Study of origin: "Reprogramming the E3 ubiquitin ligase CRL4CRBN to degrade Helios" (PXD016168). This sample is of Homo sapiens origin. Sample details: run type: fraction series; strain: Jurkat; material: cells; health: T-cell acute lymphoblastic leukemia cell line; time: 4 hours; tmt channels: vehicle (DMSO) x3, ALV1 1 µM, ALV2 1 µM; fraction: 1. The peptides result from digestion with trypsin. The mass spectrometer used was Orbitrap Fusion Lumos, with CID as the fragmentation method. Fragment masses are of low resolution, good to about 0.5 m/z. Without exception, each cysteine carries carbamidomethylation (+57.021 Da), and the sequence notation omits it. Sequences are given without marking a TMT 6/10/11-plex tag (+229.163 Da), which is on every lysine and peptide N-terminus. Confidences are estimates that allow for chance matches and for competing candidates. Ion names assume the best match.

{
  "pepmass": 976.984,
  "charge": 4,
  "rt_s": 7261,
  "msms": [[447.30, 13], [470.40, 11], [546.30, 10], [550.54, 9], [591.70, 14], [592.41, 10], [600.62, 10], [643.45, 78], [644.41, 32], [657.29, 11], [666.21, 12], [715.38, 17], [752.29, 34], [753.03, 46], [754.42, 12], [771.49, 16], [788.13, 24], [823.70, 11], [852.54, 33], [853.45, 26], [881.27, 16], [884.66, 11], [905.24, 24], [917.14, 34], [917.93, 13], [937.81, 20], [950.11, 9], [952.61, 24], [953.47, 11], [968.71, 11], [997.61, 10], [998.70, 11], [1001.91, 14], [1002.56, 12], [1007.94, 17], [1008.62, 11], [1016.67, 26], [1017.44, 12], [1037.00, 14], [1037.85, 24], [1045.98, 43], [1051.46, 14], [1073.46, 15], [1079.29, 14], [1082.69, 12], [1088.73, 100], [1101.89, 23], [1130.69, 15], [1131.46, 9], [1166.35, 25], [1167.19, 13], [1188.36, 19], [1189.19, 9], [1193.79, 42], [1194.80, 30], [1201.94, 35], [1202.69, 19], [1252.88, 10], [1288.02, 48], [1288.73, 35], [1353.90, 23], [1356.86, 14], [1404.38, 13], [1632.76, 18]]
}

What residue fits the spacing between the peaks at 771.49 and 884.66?
Observed difference: 113.17. Matching residue: leucine or isoleucine (L/I). Residue mass: 113.08.

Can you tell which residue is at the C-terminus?
K = lysine.

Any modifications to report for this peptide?
Nope.

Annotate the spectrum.
y2 +AK = 447.30, y3 +V = 546.30, y4 +P = 643.45, y5 +Q = 771.49, y6 +L = 884.66, y7 +L = 997.61, y9 +PV = 1193.79, y13(2+) = 823.70, y14(2+) +D = 881.27, y17(2+) +AQI = 1037.00, y18(2+) +E = 1101.89, y19(2+) +E = 1166.35, y20(2+) +A = 1201.94, b5 = 715.38, b7(2+) +HS = 470.40, b8(2+) +C = 550.54, b12(2+) = 752.29, b13(2+) +A = 788.13, b15(2+) +EE = 917.14, b16(2+) +A = 952.61, b17(2+) +Q = 1016.67, b18(2+) +I = 1073.46, b19(2+) +D = 1130.69, b21(2+) +DE = 1252.88, b23(2+) +AH = 1356.86, b27(3+) = 1045.98, y5-NH3 = 754.42, y10(2+) or b10(2+) = 666.21, b6 or b14(2+) = 852.54, b20(2+) or y31(3+) = 1188.36, b22(2+) or y22(2+) = 1288.02, y4+i = 644.41, y9+i = 1194.80

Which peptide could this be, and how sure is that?
LEGADHSCTMGDAEEAQIDDEAHPVLLQPVAK
How sure: 0.99